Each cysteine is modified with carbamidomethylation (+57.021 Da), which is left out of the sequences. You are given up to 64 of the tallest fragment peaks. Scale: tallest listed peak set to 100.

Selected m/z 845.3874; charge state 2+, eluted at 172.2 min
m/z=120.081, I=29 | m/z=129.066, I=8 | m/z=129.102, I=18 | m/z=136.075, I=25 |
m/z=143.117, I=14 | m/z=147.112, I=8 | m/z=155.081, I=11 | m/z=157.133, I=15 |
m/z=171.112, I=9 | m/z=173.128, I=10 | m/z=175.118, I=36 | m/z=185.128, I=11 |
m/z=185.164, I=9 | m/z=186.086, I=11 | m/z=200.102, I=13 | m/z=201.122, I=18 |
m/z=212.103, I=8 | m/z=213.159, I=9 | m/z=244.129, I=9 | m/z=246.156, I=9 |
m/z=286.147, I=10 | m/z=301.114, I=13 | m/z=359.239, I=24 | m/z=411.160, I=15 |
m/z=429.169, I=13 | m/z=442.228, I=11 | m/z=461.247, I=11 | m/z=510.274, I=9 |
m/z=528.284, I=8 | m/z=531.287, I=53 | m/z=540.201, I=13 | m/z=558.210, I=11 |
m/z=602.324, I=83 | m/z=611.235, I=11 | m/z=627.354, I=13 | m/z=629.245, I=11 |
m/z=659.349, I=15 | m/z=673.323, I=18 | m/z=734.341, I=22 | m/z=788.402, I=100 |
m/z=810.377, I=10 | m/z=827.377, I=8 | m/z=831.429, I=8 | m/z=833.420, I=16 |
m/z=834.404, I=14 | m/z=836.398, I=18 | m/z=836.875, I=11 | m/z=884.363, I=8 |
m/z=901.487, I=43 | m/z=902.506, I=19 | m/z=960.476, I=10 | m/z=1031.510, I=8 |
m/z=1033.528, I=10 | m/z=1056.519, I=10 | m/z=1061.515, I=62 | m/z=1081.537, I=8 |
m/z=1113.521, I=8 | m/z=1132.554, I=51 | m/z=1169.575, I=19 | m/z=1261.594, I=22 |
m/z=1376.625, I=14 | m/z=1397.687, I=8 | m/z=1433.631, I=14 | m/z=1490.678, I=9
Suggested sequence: AGAGGDEACLWAGDLAR [70%]; or AGAGGDEACIWAGDLAR [25%]
Precursor neutral mass: 1688.760 Da
Fragment annotation, taking the likeliest candidate:
- 129.066: b(2)
- 157.133: LA-CO internal
- 175.118: y(1)
- 185.128: LA internal
- 186.086: GAG internal
- 200.102: b(3)
- 246.156: y(2)
- 301.114: AGGD internal
- 359.239: y(3)
- 411.160: b(6)-H2O
- 429.169: b(6)
- 531.287: y(5)
- 540.201: b(7)-H2O
- 558.210: b(7)
- 602.324: y(6)
- 611.235: b(8)-H2O
- 629.245: b(8)
- 788.402: y(7)
- 836.875: prec-NH3++
- 901.487: y(8)
- 1061.515: y(9)
- 1132.554: y(10)
- 1261.594: y(11)
- 1376.625: y(12)
- 1433.631: y(13)
- 1490.678: y(14)

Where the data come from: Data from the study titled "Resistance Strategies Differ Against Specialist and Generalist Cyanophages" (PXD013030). The sample: organism: Synechococcus; treatment: cyanophage infection. The proteins underwent trypsin digestion. MS/MS on Q Exactive, fragmentation by HCD.